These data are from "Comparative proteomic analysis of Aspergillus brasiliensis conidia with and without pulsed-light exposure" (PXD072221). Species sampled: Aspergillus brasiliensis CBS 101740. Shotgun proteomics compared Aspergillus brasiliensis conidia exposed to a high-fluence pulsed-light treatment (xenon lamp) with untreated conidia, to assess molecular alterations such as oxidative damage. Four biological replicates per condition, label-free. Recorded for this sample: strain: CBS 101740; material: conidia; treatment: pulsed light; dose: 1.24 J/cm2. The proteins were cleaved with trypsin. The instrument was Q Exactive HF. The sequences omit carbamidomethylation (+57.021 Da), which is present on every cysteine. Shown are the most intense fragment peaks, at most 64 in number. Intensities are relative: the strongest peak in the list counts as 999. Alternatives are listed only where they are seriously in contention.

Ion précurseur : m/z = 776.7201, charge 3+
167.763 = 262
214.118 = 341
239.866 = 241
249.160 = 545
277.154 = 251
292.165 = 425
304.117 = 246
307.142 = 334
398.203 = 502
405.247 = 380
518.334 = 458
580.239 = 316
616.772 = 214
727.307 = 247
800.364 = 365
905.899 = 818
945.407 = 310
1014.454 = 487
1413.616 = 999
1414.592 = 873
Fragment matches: 307.142 [y2] | 580.239 [y5] | 727.307 [y6] | 945.407 [y8] | 1413.616 [y12] | 905.899 [y16++] | 277.154 [b2] | 405.247 [b3] | 518.334 [b4] | 249.160 [a2] | 292.165 [YK internal] | 398.203 [PDGK internal]
Interpretation: IYKIPDGKPENQFAFSGECK [90%]
Modified residues: only the fixed ones
Precursor mass error: +5.5 ppm
Intensity explained: 65%
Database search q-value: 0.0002
Source protein: Inorganic pyrophosphatase (ASPBRDRAFT_117387, A0A1L9UVQ2)
Position in protein: 192-211
Order taken from the database: I1-Y2, P5-K8, P9-Q12, F13-A14, S16-E18, C19-K20